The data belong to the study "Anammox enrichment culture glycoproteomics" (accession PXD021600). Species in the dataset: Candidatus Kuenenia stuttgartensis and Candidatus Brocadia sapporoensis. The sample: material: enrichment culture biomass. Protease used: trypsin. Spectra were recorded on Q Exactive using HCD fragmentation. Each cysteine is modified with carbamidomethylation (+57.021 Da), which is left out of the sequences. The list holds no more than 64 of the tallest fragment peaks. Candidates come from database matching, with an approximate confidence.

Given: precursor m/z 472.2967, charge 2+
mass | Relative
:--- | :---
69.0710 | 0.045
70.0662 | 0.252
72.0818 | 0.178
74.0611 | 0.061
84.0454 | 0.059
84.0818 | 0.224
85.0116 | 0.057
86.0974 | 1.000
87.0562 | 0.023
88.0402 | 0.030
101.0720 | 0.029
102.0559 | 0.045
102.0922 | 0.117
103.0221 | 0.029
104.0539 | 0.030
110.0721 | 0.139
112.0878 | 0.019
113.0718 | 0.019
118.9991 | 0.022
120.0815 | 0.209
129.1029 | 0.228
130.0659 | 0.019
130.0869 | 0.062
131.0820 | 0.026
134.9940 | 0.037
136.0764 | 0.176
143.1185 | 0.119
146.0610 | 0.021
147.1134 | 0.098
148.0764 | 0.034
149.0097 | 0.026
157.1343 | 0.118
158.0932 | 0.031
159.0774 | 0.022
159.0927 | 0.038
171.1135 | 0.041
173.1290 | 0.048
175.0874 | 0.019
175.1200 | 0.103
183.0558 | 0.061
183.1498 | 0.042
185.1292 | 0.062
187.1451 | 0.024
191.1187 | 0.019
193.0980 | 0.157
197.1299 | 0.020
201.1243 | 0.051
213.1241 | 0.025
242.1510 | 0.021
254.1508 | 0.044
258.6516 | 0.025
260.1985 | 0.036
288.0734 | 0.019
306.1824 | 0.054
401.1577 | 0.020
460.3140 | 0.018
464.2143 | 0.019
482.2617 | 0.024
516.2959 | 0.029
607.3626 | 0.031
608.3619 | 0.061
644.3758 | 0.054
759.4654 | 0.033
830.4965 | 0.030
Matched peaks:
| m/z | ion |
|---|---|
| 72.0818 | imm. V |
| 74.0611 | imm. T |
| 84.0454 | imm. E-H2O |
| 84.0818 | imm. K-NH3 |
| 86.0974 | imm. L/I |
| 102.0559 | imm. E |
| 129.1029 | y_1-H2O+ |
| 130.0869 | y_1-NH3+ |
| 147.1134 | y_1+ |
| 157.1343 | a_2+ |
| 185.1292 | b_2+ |
| 242.1510 | b_3+ |
| 260.1985 | y_2+ |
| 460.3140 | y_4+ |
| 759.4654 | y_7+ |
| 830.4965 | y_8+ |
Candidate peptides: {"IAGLETVIK": "80%"}